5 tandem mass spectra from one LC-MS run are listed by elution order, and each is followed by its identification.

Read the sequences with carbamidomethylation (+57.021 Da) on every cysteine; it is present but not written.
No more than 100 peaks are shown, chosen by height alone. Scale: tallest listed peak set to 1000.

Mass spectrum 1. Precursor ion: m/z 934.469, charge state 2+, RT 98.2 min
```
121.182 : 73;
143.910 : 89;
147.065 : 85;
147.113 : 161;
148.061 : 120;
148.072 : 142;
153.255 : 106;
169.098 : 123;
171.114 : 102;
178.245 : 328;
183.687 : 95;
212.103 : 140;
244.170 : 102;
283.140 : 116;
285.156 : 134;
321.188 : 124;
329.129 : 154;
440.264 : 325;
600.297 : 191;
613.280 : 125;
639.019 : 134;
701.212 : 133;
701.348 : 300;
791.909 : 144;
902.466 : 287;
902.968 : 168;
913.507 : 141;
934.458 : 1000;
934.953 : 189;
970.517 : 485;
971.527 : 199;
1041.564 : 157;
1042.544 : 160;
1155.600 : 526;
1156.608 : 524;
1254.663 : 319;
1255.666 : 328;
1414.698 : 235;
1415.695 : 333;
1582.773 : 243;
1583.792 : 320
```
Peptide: AVNPACVNAGLVTCPAPR via the M+1 peak - high
Share of listed intensity explained: 58% | Backbone bonds with an ion: 11 of 17
Fragment annotation: 440.26 -> y(4) | 600.30 -> y(5) | 701.35 -> y(6) | 913.51 -> y(8) | 970.52 -> y(9) | 1041.56 -> y(10) | 1155.60 -> y(11) | 1254.66 -> y(12) | 1414.70 -> y(13) | 1582.77 -> y(15) | 791.91 -> y(15)^2 | 171.11 -> b(2) | 285.16 -> b(3) | 613.28 -> b(6) | 169.10 -> int PA | 212.10 -> int NP | 283.14 -> int NPA | 329.13 -> int PAC | 971.53 -> y(9) M+1 | 1156.61 -> y(11) M+1 | 1255.67 -> y(12) M+1 | 1415.70 -> y(13) M+1

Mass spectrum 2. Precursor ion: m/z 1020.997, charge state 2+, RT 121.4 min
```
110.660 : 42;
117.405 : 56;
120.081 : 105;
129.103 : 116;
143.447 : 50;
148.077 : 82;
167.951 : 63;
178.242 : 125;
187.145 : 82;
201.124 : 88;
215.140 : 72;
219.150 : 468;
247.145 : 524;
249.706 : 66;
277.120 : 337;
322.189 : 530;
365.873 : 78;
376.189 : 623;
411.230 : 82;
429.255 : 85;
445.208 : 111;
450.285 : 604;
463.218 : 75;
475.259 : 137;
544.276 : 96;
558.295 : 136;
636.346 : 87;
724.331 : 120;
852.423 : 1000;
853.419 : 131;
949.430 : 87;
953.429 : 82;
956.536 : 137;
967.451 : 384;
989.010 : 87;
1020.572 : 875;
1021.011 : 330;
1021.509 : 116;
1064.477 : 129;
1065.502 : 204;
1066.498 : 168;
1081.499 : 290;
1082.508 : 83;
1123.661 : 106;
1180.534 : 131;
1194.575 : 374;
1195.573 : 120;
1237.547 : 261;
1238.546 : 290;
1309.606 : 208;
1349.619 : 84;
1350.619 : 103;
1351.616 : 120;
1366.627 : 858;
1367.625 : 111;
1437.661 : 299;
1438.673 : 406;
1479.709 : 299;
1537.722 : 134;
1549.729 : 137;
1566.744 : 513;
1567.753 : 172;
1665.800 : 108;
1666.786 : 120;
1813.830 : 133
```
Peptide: VFEVSLGDLNN[Deamidated]SEADFRK - high
Share of listed intensity explained: 59% | Backbone bonds with an ion: 12 of 17
Fragment annotation: 450.29 -> y(3) | 636.35 -> y(5) | 852.42 -> y(7) | 967.45 -> y(8) | 1081.50 -> y(9) | 1194.58 -> y(10) | 1309.61 -> y(11) | 1366.63 -> y(12) | 1479.71 -> y(13) | 1566.74 -> y(14) | 1665.80 -> y(15) | 247.15 -> b(2) | 376.19 -> b(3) | 475.26 -> b(4) | 129.10 -> y(1)-H2O | 949.43 -> y(8)-H2O | 1064.48 -> y(9)-NH3 | 1349.62 -> y(12)-NH3 | 1549.73 -> y(14)-NH3 | 544.28 -> b(5)-H2O | 219.15 -> a(2) | 201.12 -> int SL | 277.12 -> int FE | 463.22 -> int FEVS | 120.08 -> F immonium | 1082.51 -> y(9) M+1 | 1195.57 -> y(10) M+1 | 1350.62 -> y(12)-NH3 M+1 | 1351.62 -> y(12)-NH3 M+2 | 1367.63 -> y(12) M+1 | 1567.75 -> y(14) M+1

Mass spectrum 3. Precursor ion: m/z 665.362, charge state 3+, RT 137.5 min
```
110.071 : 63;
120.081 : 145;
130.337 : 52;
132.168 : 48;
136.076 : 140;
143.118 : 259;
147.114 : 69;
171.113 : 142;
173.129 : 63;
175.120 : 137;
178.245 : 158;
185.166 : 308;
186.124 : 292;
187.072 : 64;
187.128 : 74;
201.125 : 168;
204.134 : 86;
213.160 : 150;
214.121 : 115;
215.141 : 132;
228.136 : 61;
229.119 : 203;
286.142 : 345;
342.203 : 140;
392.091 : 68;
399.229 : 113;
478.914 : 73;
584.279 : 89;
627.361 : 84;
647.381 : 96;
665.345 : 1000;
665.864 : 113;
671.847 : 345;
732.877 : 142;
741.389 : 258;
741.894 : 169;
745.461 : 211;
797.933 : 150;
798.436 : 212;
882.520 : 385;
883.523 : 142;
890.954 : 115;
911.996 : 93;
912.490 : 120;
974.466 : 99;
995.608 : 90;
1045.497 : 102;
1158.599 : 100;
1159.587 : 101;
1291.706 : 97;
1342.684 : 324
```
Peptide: GIDLINDEQIHSLIIGSR via the M+1 peak - fairly high
Share of listed intensity explained: 36% | Backbone bonds with an ion: 8 of 17
Fragment annotation: 175.12 -> y(1) | 745.46 -> y(7) | 882.52 -> y(8) | 995.61 -> y(9) | 797.93 -> y(14)^2 | 912.00 -> y(16)^2 | 171.11 -> b(2) | 286.14 -> b(3) | 399.23 -> b(4) | 741.39 -> b(7) | 732.88 -> y(13)-NH3^2 | 143.12 -> a(2) | 342.20 -> int IDL | 110.07 -> H immonium | 798.44 -> y(14)^2 M+1 | 883.52 -> y(8) M+1 | 912.49 -> y(16)^2 M+1

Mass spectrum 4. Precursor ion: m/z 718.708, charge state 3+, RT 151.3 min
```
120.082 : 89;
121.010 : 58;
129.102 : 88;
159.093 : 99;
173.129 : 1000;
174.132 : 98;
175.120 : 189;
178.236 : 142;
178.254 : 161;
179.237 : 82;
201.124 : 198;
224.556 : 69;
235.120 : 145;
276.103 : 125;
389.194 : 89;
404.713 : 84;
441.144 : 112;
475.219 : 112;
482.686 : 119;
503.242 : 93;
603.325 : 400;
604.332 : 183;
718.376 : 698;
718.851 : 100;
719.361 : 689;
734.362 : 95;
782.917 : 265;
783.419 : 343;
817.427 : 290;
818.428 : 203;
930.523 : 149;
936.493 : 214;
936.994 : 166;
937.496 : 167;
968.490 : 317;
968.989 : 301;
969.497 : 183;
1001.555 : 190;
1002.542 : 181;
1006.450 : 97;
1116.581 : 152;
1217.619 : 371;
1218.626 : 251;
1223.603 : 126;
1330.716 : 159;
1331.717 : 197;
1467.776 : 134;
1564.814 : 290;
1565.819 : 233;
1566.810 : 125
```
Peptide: TVQM[Oxidation]IPHLTDAIVDWIER via the M+1 peak - high
Share of listed intensity explained: 75% | Backbone bonds with an ion: 11 of 17
Fragment annotation: 175.12 -> y(1) | 603.33 -> y(4) | 817.43 -> y(6) | 930.52 -> y(7) | 1001.56 -> y(8) | 1116.58 -> y(9) | 1217.62 -> y(10) | 1330.72 -> y(11) | 1467.78 -> y(12) | 1564.81 -> y(13) | 782.92 -> y(13)^2 | 201.12 -> b(2) | 936.49 -> b(8) | 1223.60 -> b(11) | 968.49 -> y(16)-NH3^2 | 173.13 -> a(2) | 718.38 -> parent^3 | 235.12 -> int PH | 276.10 -> int QM[Oxidation] | 159.09 -> W immonium | 174.13 -> a(2) M+1 | 604.33 -> y(4) M+1 | 783.42 -> y(13)^2 M+1 | 818.43 -> y(6) M+1 | 937.50 -> b(8) M+1 | 968.99 -> y(16)-NH3^2 M+1 | 969.50 -> y(16)-NH3^2 M+2 | 1218.63 -> y(10) M+1 | 1331.72 -> y(11) M+1 | 1565.82 -> y(13) M+1 | 1566.81 -> y(13) M+2

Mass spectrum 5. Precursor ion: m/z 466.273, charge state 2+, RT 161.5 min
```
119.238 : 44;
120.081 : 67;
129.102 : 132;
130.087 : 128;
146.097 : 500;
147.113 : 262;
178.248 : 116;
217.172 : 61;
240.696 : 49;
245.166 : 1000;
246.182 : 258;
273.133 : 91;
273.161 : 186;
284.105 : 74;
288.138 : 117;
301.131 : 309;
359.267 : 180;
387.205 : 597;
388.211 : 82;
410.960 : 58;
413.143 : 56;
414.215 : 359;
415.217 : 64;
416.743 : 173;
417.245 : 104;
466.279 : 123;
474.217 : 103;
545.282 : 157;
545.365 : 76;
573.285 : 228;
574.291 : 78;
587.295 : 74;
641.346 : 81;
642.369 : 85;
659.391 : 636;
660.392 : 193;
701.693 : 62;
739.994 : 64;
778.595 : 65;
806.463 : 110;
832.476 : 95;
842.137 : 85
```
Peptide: [Delta:H(2)C(2)]-VFNWLVK - fairly high
Share of listed intensity explained: 69% | Backbone bonds with an ion: 6 of 6
Fragment annotation: 147.11 -> y(1) | 246.18 -> y(2) | 359.27 -> y(3) | 659.39 -> y(5) | 806.46 -> y(6) | 273.16 -> b(2) | 387.21 -> b(3) | 573.29 -> b(4) | 129.10 -> y(1)-H2O | 130.09 -> y(1)-NH3 | 642.37 -> y(5)-NH3 | 245.17 -> a(2) | 466.28 -> parent^2 | 301.13 -> int NW | 414.22 -> int NWL | 120.08 -> F immonium | 388.21 -> b(3) M+1 | 415.22 -> int NWL M+1 | 574.29 -> b(4) M+1 | 660.39 -> y(5) M+1

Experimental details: The biological material was derived from Caenorhabditis elegans. The sample: material: whole body; genotype: wild type; treatment: Pseudomonas lurida MYb11; time: 12 h post L4 (young adult); medium: peptone-free medium plates. Cleaved with trypsin. Instrument: Orbitrap Fusion Lumos, HCD.